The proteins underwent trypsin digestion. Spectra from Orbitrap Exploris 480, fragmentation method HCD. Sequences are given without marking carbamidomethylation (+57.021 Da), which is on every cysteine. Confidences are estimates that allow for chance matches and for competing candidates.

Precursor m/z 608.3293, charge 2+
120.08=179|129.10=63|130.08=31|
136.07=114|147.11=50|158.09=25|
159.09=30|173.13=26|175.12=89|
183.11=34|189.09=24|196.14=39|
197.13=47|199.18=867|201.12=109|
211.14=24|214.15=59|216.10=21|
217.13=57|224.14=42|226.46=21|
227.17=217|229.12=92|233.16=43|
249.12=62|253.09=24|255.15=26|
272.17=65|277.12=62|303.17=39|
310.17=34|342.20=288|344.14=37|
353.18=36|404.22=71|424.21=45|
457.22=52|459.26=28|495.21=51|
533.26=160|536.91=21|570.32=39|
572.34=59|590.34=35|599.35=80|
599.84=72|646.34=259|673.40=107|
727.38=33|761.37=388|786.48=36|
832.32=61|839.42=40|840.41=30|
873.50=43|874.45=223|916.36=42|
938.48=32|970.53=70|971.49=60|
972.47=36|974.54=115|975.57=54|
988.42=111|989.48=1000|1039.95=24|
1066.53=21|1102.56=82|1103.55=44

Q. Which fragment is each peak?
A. 175.12 is y1 +R; 303.17 is y3 +AG; 404.22 is y4 +T; 533.26 is y5 +E; 646.34 is y6 +I; 761.37 is y7 +D; 874.45 is y8 +L; 989.48 is y9 +D; 1102.56 is y10 +I; 227.17 is b2 +LI; 342.20 is b3 +D; 158.09 is y1-NH3; 199.18 is a2; 201.12 is internal ID-CO; 229.12 is internal ID; 344.14 is internal DLD; 457.22 is internal IDLD

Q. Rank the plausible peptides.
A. LIDLDIETAGR
ID confidence: 0.90

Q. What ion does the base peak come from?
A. The peak at m/z 989.48 belongs to y9, i.e. the last 9 residues (DLDIETAGR), charge 1+.